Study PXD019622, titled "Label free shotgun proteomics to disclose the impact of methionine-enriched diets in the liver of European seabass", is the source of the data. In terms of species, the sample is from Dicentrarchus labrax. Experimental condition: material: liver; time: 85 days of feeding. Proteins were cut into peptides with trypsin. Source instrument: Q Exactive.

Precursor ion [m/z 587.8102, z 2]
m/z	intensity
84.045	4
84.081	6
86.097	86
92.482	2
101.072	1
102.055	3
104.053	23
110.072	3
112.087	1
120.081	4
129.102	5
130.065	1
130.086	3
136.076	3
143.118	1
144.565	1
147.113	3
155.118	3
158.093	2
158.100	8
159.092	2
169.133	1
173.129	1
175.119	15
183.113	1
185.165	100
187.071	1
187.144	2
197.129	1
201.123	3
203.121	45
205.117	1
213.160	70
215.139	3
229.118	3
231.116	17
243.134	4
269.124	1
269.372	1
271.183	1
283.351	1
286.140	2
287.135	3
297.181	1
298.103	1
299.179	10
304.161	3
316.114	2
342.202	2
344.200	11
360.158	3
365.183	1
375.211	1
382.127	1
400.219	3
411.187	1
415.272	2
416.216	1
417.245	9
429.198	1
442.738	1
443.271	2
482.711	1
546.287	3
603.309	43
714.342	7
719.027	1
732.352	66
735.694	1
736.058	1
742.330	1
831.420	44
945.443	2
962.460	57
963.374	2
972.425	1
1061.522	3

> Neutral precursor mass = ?
1173.606 Da, from (m/z − 1.00728) × 2.

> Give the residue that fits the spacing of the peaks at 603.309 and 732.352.
The interval measures 129.043 and matches glutamate (E), residue mass 129.043.

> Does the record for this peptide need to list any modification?
No, none to report.

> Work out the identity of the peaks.
175.119 is y1 +R | 304.161 is y2 +E | 417.245 is y3 +L | 546.287 is y4 +E | 603.309 is y5 +G | 732.352 is y6 +E | 831.420 is y7 +V | 416.216 is y7++ | 962.460 is y8 +M | 1061.522 is y9 +V | 213.160 is b2 +LV | 344.200 is b3 +M | 443.271 is b4 +V | 158.093 is y1-NH3 | 287.135 is y2-NH3 | 400.219 is y3-NH3 | 714.342 is y6-H2O | 945.443 is y8-NH3 | 185.165 is a2 | 415.272 is a4 | 187.071 is int EG | 201.123 is int VE-CO | 203.121 is int VM-CO | 215.139 is int EL-CO | 229.118 is int VE | 231.116 is int VM | 243.134 is int EL | 286.140 is int VEG | 298.103 is int EGE-H2O | 316.114 is int EGE | 360.158 is int MVE | 429.198 is int EGEL | 84.045 is Imm-E-H2O | 86.097 is Imm-L/I | 102.055 is Imm-E | 104.053 is Imm-M | 112.087 is Imm-R-NH3

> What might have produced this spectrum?
LVMVEGELER, probability 99%